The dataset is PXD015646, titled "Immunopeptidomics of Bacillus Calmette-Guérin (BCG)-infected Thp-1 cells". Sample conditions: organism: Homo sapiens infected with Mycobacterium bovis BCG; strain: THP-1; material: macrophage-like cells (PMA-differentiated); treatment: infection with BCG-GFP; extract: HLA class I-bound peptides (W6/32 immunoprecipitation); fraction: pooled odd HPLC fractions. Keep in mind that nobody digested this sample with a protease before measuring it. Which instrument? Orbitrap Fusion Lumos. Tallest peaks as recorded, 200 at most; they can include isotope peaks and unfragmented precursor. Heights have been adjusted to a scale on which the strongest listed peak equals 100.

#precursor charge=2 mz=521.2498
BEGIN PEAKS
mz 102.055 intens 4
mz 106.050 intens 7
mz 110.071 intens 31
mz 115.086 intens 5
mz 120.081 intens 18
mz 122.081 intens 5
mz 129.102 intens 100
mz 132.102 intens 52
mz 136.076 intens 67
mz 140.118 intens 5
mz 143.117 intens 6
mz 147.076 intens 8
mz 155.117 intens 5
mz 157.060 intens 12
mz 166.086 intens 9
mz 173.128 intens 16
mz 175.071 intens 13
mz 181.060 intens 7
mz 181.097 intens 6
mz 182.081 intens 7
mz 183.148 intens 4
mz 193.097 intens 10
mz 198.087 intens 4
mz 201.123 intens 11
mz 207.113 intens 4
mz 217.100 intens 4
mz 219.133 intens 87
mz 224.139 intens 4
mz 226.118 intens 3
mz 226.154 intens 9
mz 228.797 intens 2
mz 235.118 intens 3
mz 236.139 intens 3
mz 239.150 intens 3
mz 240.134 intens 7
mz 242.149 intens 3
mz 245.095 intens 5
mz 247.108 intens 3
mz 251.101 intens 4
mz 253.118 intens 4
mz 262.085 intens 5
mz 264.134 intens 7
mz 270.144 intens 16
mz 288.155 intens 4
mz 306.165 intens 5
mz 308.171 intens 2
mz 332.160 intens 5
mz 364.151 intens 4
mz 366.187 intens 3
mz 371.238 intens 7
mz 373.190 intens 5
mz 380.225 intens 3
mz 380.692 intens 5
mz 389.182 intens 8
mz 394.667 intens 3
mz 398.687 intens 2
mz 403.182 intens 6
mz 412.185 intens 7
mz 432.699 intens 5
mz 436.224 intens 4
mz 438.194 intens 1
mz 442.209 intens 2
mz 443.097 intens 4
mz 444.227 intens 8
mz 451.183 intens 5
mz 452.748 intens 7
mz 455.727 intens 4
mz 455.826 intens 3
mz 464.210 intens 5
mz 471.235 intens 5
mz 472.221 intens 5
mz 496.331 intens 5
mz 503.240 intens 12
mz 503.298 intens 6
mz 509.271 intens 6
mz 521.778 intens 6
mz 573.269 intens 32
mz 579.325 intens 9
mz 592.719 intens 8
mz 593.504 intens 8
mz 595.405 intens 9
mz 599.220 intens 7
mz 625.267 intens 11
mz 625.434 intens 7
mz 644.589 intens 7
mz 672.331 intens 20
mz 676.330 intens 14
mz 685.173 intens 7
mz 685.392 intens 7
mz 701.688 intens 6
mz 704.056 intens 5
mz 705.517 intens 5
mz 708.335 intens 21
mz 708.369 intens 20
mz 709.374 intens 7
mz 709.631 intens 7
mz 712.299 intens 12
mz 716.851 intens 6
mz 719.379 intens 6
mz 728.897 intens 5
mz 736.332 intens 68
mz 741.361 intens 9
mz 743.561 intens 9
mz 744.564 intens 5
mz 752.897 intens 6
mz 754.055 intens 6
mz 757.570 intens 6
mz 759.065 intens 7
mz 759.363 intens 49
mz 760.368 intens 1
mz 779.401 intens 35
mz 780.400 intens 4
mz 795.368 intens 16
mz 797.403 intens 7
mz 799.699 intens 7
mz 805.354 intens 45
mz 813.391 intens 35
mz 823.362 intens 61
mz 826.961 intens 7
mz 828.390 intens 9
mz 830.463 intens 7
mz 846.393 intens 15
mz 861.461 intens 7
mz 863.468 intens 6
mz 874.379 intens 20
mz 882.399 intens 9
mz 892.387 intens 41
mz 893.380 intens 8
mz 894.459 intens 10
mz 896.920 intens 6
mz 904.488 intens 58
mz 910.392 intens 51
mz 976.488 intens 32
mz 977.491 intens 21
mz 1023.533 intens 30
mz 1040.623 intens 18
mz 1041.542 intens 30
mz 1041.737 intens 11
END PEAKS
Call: M[Oxidation]PKAEYSSL
Probability correct: 99%
PTMs: oxidation on M1
Matched intensity: 42%
Bonds covered: 8 of 8
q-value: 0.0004
Measured neutral mass: 1040.485 Da
Explained peaks:
y2 219.133
b6 736.332
imm(Y) 136.076
b7 823.362
y1 132.102
b8 910.392
b7-CH4SO 759.363
b7-H2O 805.354
b8-H2O 892.387
b5 573.269
a6 708.335
b6-CH4SO 672.331
a7 795.368
b8-CH4SO 846.393
int PKAEYS 676.330
y2-H2O 201.123
y8 894.459
a8 882.399
b4 444.227
b7^2+ 412.185
y7 797.403
b7-H2O^2+ 403.182
b5-CH4SO 509.271
b2-CH4SO 181.097
int AEYS 451.183
b3 373.190
b2 245.095
y3 306.165
a2 217.100
imm(E) 102.055
int AEY 364.151
y3-H2O 288.155
b7-CH4SO 13C 760.368